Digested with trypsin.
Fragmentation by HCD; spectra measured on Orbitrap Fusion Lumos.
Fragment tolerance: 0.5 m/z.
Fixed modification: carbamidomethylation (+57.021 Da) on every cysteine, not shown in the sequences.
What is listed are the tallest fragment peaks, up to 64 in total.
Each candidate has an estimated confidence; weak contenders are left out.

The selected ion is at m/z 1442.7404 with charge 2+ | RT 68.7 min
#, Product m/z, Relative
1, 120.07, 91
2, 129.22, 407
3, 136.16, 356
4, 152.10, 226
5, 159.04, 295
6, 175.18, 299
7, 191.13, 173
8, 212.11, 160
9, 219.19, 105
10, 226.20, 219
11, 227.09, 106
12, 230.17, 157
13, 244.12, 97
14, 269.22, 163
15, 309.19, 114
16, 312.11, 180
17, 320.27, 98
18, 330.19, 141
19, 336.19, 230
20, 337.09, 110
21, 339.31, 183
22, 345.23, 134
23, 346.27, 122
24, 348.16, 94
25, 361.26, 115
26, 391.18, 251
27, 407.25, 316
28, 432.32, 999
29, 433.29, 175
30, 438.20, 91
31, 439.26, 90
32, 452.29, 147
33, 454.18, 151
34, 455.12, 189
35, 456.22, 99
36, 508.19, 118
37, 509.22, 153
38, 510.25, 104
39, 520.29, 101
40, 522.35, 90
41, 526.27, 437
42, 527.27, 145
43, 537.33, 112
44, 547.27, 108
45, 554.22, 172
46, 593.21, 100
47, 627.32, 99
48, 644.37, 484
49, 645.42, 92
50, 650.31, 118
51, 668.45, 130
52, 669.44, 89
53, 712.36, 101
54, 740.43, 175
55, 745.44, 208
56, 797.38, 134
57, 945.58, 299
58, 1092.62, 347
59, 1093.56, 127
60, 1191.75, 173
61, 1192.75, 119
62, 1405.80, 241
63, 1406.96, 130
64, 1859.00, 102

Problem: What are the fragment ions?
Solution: 175.18 = y1+ | 361.26 = y3+ | 432.32 = y4+ | 547.27 = y5+ | 644.37 = y6+ | 745.44 = y7+ | 945.58 = y9+ | 1092.62 = y10+ | 1191.75 = y11+ | 1405.80 = y13+ | 1859.00 = y17+ | 219.19 = b2+ | 391.18 = b4+ | 554.22 = b5+ | 740.43 = b6+ | 797.38 = b7+ | 627.32 = y6-NH3+ | 191.13 = a2+ | 526.27 = a5+ | 712.36 = a6+ | 120.07 = immonium F | 136.16 = immonium Y | 159.04 = immonium W | 433.29 = y4+ isotope | 645.42 = y6+ isotope | 1093.56 = y10+ isotope | 1192.75 = y11+ isotope | 1406.96 = y13+ isotope

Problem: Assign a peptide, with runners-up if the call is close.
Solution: AFDGYWGTKPQIDTLVFSITPDASVR (90%)

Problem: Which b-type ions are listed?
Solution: b2, b4, b5, b6 and b7.